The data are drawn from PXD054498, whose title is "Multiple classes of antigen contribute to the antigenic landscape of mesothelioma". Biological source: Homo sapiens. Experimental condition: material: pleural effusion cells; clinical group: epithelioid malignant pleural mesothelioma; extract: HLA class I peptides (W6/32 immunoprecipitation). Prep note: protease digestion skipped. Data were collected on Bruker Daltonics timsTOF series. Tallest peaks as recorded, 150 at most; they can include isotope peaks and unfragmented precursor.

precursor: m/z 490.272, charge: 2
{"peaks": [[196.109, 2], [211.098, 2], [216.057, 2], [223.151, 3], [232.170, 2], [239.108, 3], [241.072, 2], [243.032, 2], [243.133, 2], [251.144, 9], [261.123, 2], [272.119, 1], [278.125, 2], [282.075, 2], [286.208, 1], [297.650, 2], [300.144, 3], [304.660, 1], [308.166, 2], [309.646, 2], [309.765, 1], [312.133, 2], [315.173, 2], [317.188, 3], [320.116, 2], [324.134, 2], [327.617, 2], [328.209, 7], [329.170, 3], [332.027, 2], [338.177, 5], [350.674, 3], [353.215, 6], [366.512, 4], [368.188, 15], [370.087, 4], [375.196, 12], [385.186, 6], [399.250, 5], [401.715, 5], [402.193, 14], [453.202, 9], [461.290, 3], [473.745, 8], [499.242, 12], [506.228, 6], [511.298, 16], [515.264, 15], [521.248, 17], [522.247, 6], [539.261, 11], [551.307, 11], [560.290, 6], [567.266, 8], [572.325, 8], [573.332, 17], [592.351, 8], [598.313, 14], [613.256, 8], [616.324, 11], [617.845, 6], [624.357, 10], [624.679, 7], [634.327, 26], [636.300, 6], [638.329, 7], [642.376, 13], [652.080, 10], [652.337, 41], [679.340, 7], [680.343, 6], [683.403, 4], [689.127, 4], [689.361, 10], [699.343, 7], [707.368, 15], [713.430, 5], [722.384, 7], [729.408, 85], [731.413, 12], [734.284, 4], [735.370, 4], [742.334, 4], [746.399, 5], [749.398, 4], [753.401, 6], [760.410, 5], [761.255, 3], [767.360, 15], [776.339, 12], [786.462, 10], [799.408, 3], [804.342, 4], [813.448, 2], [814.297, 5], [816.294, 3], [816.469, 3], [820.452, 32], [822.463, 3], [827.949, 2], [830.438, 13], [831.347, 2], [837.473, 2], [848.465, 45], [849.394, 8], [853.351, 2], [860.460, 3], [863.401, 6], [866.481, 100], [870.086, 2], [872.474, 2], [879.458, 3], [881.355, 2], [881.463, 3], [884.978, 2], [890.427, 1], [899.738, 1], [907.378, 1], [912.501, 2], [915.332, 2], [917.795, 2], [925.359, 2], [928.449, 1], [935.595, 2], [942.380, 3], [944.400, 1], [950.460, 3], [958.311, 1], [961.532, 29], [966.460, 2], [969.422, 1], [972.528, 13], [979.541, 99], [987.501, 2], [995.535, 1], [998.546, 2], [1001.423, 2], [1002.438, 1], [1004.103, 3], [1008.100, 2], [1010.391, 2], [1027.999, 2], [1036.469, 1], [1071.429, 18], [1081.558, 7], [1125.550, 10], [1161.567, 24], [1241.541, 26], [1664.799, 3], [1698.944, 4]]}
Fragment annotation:
328.21  y3
399.25  y4
642.38  y6
729.41  y7
866.48  y8
251.14  b2
338.18  b3
453.20  b4
652.34  b6
749.40  b7
375.20  b7++
848.47  b8
624.36  y6-H2O
634.33  b6-H2O
830.44  b8-H2O
223.15  a2
820.45  a8
979.54  parent
402.19  int(SDKA)
Assignment: IHSDKAPVL
Confidence in the match: high, 90%
Elemental formula: C44H74N12O13; Intensity explained: 43%; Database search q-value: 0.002; Protein match: Retroelement silencing factor 1 (RESF1, Q9HCM1); Location: 1041-1049; Measured neutral mass: 978.529 Da; Residues the ladder does not order: none